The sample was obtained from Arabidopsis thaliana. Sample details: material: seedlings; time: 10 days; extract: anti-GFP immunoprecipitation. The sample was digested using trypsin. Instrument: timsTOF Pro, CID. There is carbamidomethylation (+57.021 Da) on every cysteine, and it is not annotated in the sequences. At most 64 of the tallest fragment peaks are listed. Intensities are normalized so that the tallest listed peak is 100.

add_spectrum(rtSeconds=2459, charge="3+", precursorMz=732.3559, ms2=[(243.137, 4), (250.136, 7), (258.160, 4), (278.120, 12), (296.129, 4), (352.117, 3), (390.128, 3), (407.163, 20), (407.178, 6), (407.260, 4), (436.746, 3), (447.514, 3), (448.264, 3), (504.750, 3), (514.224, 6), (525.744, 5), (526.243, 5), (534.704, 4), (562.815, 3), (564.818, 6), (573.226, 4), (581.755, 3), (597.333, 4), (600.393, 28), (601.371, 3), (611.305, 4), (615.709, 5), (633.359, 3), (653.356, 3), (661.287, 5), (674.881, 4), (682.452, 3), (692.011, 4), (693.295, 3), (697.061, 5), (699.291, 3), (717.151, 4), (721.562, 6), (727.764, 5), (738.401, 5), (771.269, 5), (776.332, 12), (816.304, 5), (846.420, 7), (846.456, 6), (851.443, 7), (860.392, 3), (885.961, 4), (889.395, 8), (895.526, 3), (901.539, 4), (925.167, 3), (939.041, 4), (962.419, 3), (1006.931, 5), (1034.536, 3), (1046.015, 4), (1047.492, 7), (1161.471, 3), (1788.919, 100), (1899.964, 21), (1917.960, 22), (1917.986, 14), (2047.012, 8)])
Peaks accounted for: 278.120 [b(2)], 390.128 [b(3)-NH3], 407.163 [b(3)], 564.818 [y(10)^2], 573.226 [b(5)-H2O], 661.287 [int. PSEEAF], 738.401 [y(13)^2], 846.420 [y(15)^2], 885.961 [y(16)-H2O^2], 1788.919 [y(16)], 1899.964 [y(17)-H2O], 1917.960 [y(17)]
Proposed peptides:
#1 NYEPSEEAFDINSVPKEVK (strong)
Theoretical neutral mass: 2194.0430 Da | Share of listed intensity explained: 44% | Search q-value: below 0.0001 | Source protein: Coatomer subunit gamma (At4g34450, Q0WW26) | Location: 573-591 | Taxon: Arabidopsis thaliana | Neutral mass: 2194.046 Da | Residues whose order the peaks leave open: N1-Y2, S5-E6, E7-F9, D10-K19